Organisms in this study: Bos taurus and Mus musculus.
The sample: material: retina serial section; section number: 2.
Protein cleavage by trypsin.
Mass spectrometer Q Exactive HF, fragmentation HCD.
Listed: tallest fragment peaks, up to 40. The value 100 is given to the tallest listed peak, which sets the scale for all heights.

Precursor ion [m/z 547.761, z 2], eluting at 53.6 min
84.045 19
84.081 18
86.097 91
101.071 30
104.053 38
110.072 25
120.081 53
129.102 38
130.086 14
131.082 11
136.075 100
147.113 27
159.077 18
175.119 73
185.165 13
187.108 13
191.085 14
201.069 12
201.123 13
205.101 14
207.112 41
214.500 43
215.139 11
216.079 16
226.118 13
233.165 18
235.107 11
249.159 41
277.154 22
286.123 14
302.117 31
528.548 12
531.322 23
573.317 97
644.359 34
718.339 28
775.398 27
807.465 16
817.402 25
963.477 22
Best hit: MSTMAPGMLR, very high, 99%
PTMs: none
Formula: C44H79N13O13S3
Calculated mass: 1093.5082 Da
Bonds covered: 5 of 9
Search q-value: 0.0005
Protein: Oxygen-regulated protein 1 (Rp1, P56716)
Position in protein: 145-154
Species: Mus musculus
Specificity: one end was not made by the enzyme
Stretches of unproven order: S2-T3, P6-L9
Peak annotations: {"175.119": "y1 +R", "573.317": "y5", "644.359": "y6 +A", "775.398": "y7 +M", "963.477": "y9 +ST", "201.069": "b2-H2O", "302.117": "b3-H2O", "191.085": "a2", "226.118": "int(APG)", "286.123": "int(PGM)", "86.097": "imm. L/I", "104.053": "imm. M"}